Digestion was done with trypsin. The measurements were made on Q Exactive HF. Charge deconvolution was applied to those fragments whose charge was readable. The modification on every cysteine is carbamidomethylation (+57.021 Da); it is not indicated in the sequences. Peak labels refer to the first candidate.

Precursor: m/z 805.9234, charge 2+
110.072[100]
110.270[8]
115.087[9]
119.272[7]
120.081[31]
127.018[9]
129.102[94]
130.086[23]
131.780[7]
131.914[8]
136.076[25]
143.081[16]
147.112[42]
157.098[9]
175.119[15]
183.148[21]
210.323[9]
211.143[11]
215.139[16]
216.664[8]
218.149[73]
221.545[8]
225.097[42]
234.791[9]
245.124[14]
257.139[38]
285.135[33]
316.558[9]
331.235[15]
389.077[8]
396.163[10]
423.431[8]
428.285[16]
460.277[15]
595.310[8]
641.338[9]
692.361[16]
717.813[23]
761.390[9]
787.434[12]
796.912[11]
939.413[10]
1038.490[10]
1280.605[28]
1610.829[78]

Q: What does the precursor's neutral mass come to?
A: 1609.832 Da, the result of (m/z minus 1.00728) times 2.

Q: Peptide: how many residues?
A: Residue count: 15.

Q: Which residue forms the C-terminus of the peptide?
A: The residue is lysine (K).

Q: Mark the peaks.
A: 110.072 [imm(H)], 129.102 [y1-H2O+], 130.086 [y1-NH3+], 147.112 [y1+], 218.149 [y2+], 225.097 [b2+], 331.235 [y3+], 396.163 [b4+], 460.277 [y4+], 796.912 [precursor-H2O++], 939.413 [b9+], 1038.490 [b10+], 1280.605 [b12+], 1610.829 [precursor+]

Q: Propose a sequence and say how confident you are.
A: HSGNISLDDVIEIAK (confidence 99%)